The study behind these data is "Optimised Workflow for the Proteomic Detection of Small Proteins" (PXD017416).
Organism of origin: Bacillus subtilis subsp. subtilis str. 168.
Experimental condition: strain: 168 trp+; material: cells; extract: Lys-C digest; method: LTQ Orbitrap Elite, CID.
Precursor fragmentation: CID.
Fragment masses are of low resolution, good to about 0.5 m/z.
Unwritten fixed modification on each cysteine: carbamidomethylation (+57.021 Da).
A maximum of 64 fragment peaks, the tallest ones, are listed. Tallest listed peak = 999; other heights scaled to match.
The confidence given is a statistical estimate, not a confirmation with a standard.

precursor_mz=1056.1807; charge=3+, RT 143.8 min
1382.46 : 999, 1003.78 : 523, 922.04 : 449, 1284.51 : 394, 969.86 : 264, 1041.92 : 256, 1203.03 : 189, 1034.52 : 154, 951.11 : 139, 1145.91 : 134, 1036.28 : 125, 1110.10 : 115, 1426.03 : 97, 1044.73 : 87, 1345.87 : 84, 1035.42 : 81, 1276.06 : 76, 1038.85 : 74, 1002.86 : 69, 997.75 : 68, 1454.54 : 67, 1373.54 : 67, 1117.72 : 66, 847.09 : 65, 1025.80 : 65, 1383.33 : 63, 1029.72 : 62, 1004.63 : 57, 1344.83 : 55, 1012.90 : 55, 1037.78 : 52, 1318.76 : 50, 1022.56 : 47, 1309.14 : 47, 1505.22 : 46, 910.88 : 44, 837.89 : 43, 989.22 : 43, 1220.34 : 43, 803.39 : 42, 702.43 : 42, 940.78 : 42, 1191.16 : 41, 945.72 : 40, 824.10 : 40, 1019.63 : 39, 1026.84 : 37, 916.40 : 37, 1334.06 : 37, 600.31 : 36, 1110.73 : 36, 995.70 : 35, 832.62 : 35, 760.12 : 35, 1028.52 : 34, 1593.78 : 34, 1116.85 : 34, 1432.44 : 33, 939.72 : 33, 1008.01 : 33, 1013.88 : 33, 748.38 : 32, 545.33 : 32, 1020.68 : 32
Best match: [+43.0058]-DTGSPVYNAIVWQSRQTSGICEELREK - medium, 75%
Peaks accounted for: y4+ = 545.33, y14++ = 847.09, y15++ +Q = 910.88, y18++ +IVW = 1110.10, y19++ +A = 1145.91, y20++ +N = 1203.03, y21++ +Y = 1284.51, y23++ +PV = 1382.46, y23+++ = 922.04, y24++ +S = 1426.03, y24+++ = 951.11, y25+++ +G = 969.86, b6+ = 600.31, y17-H2O++ = 1044.73, y26+++ or y16++ = 1003.78